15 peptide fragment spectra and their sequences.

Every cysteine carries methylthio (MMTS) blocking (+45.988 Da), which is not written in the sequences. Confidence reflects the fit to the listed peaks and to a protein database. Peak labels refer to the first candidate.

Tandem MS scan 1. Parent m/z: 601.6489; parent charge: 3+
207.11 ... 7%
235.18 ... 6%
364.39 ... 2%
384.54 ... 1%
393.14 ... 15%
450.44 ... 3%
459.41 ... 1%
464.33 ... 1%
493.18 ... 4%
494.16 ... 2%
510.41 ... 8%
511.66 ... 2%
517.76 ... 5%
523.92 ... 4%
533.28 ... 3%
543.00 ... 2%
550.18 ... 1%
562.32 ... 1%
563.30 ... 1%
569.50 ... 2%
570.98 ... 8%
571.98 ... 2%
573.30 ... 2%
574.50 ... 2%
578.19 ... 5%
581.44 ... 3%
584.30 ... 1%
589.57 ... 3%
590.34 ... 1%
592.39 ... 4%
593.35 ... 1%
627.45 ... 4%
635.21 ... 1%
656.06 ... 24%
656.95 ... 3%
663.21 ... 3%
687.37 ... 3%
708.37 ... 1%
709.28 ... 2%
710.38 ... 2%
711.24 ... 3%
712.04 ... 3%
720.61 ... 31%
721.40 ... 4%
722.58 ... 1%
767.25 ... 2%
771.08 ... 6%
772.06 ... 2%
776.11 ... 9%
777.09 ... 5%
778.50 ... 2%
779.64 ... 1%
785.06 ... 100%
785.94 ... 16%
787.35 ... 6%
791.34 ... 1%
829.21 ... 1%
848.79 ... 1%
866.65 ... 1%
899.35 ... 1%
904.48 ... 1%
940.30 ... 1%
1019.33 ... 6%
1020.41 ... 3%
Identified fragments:
mz,ion
687.37,y6
393.14,y7++
450.44,y8++
570.98,y10++
627.45,y11++
656.06,y12++
720.61,y13++
785.06,y14++
235.18,b2
493.18,b4
663.21,b6
1019.33,b9
510.41,b9++
776.11,y14-H2O++
207.11,a2
1020.41,b9 isotope
Proposed sequence: AYEEGLKLDPNNAQLK
P(correct): 0.99
Other possibilities: n/a

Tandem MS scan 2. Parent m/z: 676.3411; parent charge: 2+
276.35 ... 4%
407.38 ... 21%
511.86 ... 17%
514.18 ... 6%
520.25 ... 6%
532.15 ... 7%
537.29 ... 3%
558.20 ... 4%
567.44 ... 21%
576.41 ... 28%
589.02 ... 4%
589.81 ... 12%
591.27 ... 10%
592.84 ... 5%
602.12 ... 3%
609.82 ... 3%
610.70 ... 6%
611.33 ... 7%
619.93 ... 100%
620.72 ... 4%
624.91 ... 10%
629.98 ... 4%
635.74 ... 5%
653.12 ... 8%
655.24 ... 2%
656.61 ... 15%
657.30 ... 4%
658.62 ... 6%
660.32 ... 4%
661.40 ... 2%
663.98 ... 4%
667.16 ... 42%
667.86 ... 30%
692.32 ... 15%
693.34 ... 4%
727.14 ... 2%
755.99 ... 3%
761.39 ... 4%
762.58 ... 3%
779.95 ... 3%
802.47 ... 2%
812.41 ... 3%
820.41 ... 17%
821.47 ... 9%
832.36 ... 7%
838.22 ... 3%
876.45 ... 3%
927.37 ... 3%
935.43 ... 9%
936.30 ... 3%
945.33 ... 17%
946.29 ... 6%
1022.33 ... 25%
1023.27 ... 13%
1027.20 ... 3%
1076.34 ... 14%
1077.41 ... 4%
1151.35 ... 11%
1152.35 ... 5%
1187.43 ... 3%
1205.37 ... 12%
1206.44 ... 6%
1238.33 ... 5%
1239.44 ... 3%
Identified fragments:
mz,ion
407.38,y3
520.25,y4
591.27,y5
692.32,y6
820.41,y7
935.43,y8
1022.33,y9
511.86,y9++
1151.35,y10
576.41,y10++
619.93,y11++
532.15,b5
660.32,b6
761.39,b7
832.36,b8
945.33,b9
1076.34,b10
1205.37,b11
802.47,y7-H2O
567.44,y10-H2O++
514.18,b5-H2O
927.37,b9-H2O
1187.43,b11-H2O
667.16,precursor-H2O++
693.34,y6 isotope
821.47,y7 isotope
936.30,y8 isotope
946.29,b9 isotope
1023.27,y9 isotope
1077.41,b10 isotope
1152.35,y10 isotope
1206.44,b11 isotope
Proposed sequence: ISESDKTAIMEK
P(correct): 0.99
Other possibilities: n/a

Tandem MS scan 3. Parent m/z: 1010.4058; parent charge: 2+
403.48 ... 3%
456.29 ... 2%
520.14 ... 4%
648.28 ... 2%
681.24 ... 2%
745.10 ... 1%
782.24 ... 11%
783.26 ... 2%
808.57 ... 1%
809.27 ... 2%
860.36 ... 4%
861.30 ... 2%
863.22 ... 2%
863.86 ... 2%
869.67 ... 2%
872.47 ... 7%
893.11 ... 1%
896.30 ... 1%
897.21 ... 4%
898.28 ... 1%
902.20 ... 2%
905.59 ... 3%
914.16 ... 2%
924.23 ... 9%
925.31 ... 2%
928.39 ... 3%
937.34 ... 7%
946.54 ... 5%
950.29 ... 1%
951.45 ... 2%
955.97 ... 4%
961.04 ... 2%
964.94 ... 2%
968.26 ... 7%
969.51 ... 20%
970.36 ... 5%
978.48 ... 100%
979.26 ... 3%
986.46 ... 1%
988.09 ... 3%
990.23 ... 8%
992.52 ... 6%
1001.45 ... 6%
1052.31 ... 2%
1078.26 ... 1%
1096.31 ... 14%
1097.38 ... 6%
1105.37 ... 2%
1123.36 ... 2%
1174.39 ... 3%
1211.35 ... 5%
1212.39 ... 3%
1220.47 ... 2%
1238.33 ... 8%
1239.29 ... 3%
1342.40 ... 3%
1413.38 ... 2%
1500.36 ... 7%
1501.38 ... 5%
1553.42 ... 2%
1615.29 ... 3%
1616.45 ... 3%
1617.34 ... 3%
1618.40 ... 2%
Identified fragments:
mz,ion
681.24,y6
782.24,y7
897.21,y8
968.26,y9
1096.31,y10
1211.35,y11
1342.40,y12
1413.38,y13
1500.36,y14
872.47,y16++
520.14,b4
809.27,b7
924.23,b8
1052.31,b9
1123.36,b10
1238.33,b11
863.22,y16-H2O++
1105.37,b10-H2O
1220.47,b11-H2O
1001.45,precursor-H2O++
783.26,y7 isotope
898.28,y8 isotope
925.31,b8 isotope
1097.38,y10 isotope
1212.39,y11 isotope
1239.29,b11 isotope
1501.38,y14 isotope
Proposed sequence: M[+15.9949]EKDSAMDKADTCEGQAK
P(correct): 0.99
Other possibilities: n/a

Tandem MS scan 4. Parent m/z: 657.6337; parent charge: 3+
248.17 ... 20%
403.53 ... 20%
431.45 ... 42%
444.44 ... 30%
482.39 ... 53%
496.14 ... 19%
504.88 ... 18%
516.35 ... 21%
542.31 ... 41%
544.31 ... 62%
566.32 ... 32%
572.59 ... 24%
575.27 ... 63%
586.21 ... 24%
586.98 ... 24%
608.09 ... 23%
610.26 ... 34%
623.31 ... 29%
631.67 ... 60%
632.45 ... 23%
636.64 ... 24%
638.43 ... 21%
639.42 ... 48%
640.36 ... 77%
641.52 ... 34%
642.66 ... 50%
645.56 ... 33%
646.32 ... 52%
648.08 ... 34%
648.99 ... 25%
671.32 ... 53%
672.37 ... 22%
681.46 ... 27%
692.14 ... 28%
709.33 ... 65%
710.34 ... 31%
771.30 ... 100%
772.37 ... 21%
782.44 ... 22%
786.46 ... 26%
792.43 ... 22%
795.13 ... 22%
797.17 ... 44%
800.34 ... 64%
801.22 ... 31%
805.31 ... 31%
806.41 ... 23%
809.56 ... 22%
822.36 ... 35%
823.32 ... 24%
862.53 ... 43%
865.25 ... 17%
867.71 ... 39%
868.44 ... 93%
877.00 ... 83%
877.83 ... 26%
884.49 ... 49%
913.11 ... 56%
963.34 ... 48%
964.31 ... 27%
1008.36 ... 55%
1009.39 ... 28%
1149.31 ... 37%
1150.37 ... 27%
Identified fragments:
mz,ion
248.17,y2
542.31,y4
671.32,y5
800.34,y6
963.34,y7
1149.31,y9
575.27,y9++
631.67,y10++
681.46,y11++
877.00,y14++
496.14,b4
610.26,b5
709.33,b6
822.36,b7
1008.36,b9
504.88,b9++
586.21,b10++
797.17,b13++
862.53,b14++
913.11,b15++
786.46,y13-H2O++
672.37,y5 isotope
710.34,b6 isotope
801.22,y6 isotope
823.32,b7 isotope
964.31,y7 isotope
1009.39,b9 isotope
1150.37,y9 isotope
Proposed sequence: AFYNNVLGEYEEYMTK
P(correct): 0.99
Other possibilities: n/a

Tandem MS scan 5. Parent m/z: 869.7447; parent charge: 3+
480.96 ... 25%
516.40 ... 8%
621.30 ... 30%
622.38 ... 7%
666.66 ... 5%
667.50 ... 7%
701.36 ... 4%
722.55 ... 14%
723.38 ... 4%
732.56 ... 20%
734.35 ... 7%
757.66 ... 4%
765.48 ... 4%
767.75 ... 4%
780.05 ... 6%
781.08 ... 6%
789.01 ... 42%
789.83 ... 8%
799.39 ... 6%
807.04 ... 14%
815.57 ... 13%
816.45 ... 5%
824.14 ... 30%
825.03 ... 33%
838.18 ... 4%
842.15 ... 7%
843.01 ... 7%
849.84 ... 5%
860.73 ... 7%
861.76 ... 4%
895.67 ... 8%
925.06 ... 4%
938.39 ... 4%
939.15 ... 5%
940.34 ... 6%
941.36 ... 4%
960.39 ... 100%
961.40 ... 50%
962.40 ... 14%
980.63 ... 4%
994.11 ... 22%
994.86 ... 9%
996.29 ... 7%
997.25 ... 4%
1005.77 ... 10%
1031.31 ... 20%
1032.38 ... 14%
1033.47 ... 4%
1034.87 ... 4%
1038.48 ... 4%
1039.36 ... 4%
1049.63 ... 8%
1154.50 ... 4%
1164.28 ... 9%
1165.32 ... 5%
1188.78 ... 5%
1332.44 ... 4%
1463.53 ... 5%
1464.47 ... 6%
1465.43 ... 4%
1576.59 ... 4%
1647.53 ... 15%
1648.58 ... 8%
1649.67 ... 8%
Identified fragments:
mz,ion
621.30,y5
734.35,y6
960.39,y8
480.96,y8++
1031.31,y9
516.40,y9++
722.55,y13++
757.66,y14++
925.06,b9
996.29,b10
1164.28,b12
1332.44,b14
666.66,b14++
1463.53,b15
732.56,b15++
1576.59,b16
789.01,b16++
1647.53,b17
824.14,b17++
994.11,b20++
622.38,y5 isotope
961.40,y8 isotope
997.25,b10 isotope
1032.38,y9 isotope
1165.32,b12 isotope
1464.47,b15 isotope
1648.58,b17 isotope
Proposed sequence: SLGSGYDMNAPAPAMIAPEIPEYGR
P(correct): 0.90
Other possibilities: n/a

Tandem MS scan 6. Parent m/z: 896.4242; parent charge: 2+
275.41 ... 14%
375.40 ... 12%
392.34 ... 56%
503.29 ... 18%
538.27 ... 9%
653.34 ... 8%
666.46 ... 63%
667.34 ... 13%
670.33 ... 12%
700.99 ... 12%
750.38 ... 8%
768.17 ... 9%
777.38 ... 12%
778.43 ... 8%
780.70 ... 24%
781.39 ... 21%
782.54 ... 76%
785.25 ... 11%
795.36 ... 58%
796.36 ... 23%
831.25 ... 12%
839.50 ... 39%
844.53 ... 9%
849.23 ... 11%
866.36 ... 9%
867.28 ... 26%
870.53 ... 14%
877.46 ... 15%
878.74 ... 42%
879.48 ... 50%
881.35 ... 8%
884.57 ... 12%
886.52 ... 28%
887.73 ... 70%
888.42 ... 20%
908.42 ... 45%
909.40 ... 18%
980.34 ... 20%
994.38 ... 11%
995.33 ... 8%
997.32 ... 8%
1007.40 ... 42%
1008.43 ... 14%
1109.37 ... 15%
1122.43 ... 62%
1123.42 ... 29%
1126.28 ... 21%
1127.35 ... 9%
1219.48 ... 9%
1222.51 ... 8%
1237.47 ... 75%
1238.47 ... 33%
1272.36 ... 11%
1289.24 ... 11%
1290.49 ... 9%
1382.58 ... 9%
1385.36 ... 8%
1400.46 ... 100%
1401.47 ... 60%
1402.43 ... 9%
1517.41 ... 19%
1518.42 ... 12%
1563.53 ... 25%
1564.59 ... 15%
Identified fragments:
mz,ion
503.29,y4
666.46,y5
795.36,y6
908.42,y7
1007.40,y8
1122.43,y9
1237.47,y10
1400.46,y11
700.99,y11++
1563.53,y12
782.54,y12++
839.50,y13++
670.33,b5
785.25,b6
997.32,b8
1126.28,b9
1289.24,b10
1517.41,b12
1219.48,y10-H2O
1382.58,y11-H2O
768.17,b6-NH3
867.28,b7-NH3
980.34,b8-NH3
1109.37,b9-NH3
1272.36,b10-NH3
1385.36,b11-NH3
887.73,precursor-H2O++
667.34,y5 isotope
796.36,y6 isotope
909.40,y7 isotope
1008.43,y8 isotope
1123.42,y9 isotope
1127.35,b9 isotope
1238.47,y10 isotope
1401.47,y11 isotope
1518.42,b12 isotope
1564.59,y12 isotope
Proposed sequence: NNYYDDVIEYLDKK
P(correct): 0.99
Other possibilities: n/a

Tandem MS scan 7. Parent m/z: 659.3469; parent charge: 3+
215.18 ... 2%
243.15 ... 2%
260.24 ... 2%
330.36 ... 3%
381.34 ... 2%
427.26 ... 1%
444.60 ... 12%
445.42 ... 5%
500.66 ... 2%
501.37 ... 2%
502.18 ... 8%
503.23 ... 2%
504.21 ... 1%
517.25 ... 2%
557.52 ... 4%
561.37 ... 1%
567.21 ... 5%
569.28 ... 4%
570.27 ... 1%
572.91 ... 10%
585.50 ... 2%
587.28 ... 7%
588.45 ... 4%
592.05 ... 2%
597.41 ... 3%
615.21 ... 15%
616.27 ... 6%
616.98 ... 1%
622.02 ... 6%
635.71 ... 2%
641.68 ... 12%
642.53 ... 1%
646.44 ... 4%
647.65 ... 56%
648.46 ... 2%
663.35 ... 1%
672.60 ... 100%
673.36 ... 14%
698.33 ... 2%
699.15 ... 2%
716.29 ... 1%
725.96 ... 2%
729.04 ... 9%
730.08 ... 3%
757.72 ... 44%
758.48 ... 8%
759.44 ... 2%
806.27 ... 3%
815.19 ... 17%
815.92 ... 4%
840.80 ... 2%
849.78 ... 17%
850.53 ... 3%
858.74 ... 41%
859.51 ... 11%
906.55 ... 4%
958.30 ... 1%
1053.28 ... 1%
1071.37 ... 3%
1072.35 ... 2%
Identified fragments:
mz,ion
260.24,y2
517.25,y4
646.44,y5
444.60,y7++
557.52,y9++
622.02,y10++
672.60,y11++
729.04,y12++
757.72,y13++
815.19,y14++
858.74,y15++
572.91,y15+++
502.18,b5-H2O
615.21,b6-H2O
503.23,b5-H2O isotope
616.27,b6-H2O isotope
Proposed sequence: EMSDGITELIKIEQELK
P(correct): 0.99
Other possibilities: n/a

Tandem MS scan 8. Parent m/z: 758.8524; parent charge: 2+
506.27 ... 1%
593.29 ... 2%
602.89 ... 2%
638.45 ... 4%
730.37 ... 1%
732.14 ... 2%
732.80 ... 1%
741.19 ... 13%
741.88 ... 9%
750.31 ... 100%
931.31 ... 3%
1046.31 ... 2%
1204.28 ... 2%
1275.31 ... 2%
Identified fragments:
mz,ion
506.27,y6
593.29,y7
931.31,y10
602.89,y13++
638.45,y14++
Proposed sequence: QIASADNSHSGSGTGK
P(correct): 0.90
Other possibilities: n/a

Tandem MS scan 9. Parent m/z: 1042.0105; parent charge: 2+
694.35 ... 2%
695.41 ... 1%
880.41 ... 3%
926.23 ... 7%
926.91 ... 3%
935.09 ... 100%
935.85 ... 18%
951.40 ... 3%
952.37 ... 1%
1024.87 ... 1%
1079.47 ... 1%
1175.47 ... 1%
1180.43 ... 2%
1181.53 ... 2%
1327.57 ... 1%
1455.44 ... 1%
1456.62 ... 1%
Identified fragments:
mz,ion
694.35,y6
880.41,y7
951.40,y8
1180.43,y10
935.09,y16++
952.37,y8 isotope
1181.53,y10 isotope
Proposed sequence: TIPNSDQFTQAWTADFIK
P(correct): 0.90
Other possibilities: n/a

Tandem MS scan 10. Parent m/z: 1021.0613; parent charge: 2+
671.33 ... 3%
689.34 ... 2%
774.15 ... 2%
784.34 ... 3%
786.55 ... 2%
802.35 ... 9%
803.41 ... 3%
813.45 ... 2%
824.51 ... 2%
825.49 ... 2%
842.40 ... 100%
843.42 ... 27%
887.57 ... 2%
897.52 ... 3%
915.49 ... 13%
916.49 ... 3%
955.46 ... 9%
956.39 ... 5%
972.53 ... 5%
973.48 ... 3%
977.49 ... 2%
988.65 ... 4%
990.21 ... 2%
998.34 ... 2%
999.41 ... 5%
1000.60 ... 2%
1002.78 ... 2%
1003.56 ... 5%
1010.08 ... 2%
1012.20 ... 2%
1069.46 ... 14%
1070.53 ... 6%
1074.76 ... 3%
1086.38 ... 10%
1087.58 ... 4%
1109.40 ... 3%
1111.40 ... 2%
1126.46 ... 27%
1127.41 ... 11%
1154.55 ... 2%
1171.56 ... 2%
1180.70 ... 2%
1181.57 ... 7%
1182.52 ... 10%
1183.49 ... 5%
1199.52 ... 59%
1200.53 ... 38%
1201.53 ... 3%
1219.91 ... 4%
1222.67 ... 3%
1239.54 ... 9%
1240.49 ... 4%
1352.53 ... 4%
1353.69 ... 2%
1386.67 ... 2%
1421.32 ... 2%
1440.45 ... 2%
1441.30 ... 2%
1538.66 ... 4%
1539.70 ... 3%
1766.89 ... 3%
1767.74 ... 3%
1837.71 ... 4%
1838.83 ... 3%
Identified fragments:
mz,ion
842.40,y9
955.46,y10
1069.46,y11
1126.46,y12
1239.54,y13
1352.53,y14
1538.66,y15
689.34,b5
802.35,b6
915.49,b7
972.53,b8
1086.38,b9
1199.52,b10
1766.89,b16
1837.71,b17
1109.40,y12-NH3
1222.67,y13-NH3
784.34,b6-H2O
897.52,b7-H2O
1181.57,b10-H2O
1182.52,b10-NH3
887.57,a7
1171.56,a10
803.41,b6 isotope
843.42,y9 isotope
916.49,b7 isotope
973.48,b8 isotope
1070.53,y11 isotope
1127.41,y12 isotope
1183.49,b10-NH3 isotope
1200.53,b10 isotope
1240.49,y13 isotope
1539.70,y15 isotope
1767.74,b16 isotope
1838.83,b17 isotope
Proposed sequence: EFLIWLIGNIPGNEGLAGK
P(correct): 0.99
Other possibilities: n/a

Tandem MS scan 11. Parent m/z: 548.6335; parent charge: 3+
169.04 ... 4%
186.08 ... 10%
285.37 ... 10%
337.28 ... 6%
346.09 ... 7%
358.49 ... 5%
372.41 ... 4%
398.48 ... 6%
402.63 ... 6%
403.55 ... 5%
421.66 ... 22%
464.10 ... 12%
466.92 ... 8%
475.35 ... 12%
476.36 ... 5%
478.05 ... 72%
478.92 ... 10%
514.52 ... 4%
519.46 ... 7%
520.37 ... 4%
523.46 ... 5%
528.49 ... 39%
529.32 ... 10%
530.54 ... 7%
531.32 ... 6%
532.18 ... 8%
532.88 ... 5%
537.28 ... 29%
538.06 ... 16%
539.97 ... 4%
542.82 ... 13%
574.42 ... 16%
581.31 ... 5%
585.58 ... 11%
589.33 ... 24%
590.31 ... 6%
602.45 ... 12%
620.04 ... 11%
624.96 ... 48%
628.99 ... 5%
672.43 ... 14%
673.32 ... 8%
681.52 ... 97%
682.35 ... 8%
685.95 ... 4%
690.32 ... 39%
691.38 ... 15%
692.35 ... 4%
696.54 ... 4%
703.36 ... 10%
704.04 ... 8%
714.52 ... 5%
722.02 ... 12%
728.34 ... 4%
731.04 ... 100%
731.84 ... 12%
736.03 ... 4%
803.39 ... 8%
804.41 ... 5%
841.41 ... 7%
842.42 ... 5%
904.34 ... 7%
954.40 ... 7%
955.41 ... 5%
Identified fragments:
mz,ion
475.35,y4
589.33,y5
690.32,y6
803.39,y7
532.18,y9++
581.31,b5
728.34,b6
841.41,b7
421.66,b7++
478.05,b8++
528.49,b9++
585.58,b10++
628.99,b11++
685.95,b12++
672.43,y6-H2O
464.10,b4-H2O
620.04,b11-H2O++
542.82,precursor-H2O+++
476.36,y4 isotope
590.31,y5 isotope
691.38,y6 isotope
804.41,y7 isotope
Proposed sequence: SKEHVFLITNSNVR
P(correct): 0.99
Other possibilities: n/a

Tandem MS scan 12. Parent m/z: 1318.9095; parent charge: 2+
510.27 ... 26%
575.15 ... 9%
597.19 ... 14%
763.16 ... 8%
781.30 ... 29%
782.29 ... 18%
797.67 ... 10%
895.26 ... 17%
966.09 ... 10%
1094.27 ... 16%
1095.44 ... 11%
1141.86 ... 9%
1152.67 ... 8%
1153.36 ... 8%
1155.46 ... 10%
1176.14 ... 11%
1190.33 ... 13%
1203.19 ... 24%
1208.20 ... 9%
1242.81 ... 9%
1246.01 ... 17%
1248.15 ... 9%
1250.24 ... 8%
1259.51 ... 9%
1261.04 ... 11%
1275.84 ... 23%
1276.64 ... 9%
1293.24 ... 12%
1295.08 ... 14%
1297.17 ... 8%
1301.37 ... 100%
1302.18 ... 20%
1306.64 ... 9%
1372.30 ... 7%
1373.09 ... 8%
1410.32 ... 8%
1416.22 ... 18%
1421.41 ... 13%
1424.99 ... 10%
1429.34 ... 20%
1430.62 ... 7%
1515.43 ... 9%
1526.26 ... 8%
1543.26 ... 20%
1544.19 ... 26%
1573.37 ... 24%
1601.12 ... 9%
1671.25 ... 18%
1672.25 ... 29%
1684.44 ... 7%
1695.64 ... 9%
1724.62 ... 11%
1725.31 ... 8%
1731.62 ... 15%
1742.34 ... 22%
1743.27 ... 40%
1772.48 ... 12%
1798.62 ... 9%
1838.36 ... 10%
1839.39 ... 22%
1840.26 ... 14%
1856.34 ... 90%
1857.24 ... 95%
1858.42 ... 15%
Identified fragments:
mz,ion
510.27,y5
597.19,y6
781.30,y8
895.26,y9
966.09,y10
1094.27,y11
1429.34,y13
1208.20,b12
1543.26,b14
1671.25,b15
1742.34,b16
1856.34,b17
763.16,y8-H2O
1526.26,b14-NH3
1725.31,b16-NH3
1838.36,b17-H2O
1839.39,b17-NH3
782.29,y8 isotope
1095.44,y11 isotope
1840.26,b17-NH3 isotope
1857.24,b17 isotope
Proposed sequence: GDGSMGNCCSGFCWQANPSSPGSCT
P(correct): 0.90
Other possibilities: n/a

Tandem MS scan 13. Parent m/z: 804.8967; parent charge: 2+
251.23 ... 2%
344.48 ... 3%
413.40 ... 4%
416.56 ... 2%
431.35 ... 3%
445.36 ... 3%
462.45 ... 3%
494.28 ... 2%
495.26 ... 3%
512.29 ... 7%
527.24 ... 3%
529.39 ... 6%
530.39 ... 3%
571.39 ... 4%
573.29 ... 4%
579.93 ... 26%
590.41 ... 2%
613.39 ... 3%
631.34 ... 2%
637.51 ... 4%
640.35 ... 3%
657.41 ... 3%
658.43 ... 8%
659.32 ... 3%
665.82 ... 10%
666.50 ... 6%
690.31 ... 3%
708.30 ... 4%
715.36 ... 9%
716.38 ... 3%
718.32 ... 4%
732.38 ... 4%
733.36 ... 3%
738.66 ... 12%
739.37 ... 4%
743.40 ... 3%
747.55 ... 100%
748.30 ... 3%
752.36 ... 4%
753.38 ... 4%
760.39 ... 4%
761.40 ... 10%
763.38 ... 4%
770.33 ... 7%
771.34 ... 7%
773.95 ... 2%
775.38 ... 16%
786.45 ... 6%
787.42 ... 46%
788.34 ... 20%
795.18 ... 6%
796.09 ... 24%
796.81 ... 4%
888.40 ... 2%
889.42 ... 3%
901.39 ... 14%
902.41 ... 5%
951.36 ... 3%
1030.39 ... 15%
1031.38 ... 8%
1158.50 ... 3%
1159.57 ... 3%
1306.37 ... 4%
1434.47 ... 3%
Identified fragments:
mz,ion
529.39,y4
658.43,y5
787.42,y6
901.39,y7
1030.39,y8
579.93,y9++
665.82,y11++
747.55,y12++
708.30,b6
951.36,b8
512.29,y4-NH3
640.35,y5-H2O
770.33,y6-NH3
690.31,b6-H2O
796.09,precursor-H2O++
659.32,y5 isotope
788.34,y6 isotope
902.41,y7 isotope
1031.38,y8 isotope
Proposed sequence: DYGDKENEELIKR
P(correct): 0.99
Other possibilities: n/a

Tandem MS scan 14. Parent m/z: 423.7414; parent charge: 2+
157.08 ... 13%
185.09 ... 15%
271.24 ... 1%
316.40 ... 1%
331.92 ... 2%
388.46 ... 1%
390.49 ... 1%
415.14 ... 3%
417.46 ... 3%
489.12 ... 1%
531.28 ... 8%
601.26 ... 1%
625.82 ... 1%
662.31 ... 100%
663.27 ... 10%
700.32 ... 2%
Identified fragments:
mz,ion
531.28,y5
662.31,y6
185.09,b2
601.26,b6
700.32,b7
157.08,a2
663.27,y6 isotope
Proposed sequence: AIMDAVVK
P(correct): 0.99
Other possibilities: n/a

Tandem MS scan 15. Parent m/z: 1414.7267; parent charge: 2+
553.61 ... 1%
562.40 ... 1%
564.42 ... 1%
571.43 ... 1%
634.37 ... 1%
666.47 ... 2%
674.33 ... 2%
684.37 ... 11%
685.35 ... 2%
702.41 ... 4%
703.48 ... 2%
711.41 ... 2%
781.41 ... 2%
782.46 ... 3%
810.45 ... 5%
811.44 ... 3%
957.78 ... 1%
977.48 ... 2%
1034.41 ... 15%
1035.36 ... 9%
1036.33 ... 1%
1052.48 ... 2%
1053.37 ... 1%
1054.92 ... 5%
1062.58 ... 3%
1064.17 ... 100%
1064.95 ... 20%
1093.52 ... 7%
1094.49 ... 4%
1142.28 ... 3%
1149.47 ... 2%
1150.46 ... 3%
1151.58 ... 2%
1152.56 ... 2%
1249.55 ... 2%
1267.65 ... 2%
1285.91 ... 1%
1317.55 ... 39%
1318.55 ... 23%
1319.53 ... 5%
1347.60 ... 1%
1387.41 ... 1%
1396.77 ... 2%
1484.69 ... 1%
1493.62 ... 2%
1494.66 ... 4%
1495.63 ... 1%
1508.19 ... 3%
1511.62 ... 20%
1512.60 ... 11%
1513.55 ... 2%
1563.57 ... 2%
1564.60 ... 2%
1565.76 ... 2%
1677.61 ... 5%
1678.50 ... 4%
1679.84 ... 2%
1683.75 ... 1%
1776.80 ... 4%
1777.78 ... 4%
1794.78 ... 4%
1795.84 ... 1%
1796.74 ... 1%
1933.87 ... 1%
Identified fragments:
mz,ion
1149.47,y11
1317.55,y13
782.46,y15++
1677.61,y16
1064.17,y21++
1142.28,y23++
702.41,b7
1052.48,b11
1511.62,b15
1794.78,b18
1054.92,y21-H2O++
684.37,b7-H2O
1493.62,b15-H2O
1494.66,b15-NH3
1034.41,y10 or b11-H2O
685.35,b7-H2O isotope
703.48,b7 isotope
1053.37,b11 isotope
1318.55,y13 isotope
1495.63,b15-NH3 isotope
1512.60,b15 isotope
1678.50,y16 isotope
1795.84,b18 isotope
Proposed sequence: IMTEAGVPPGVVNFVPADGPVFGDTITK
P(correct): 0.90
Other possibilities: n/a

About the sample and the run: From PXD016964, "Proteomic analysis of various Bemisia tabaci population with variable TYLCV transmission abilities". organism=Bemisia tabaci. Sample details: material: whole adult insects; medium: cotton seedlings. Protease used: trypsin. MS used: LTQ Orbitrap Velos. Fragment masses are of low resolution, good to about 0.5 m/z.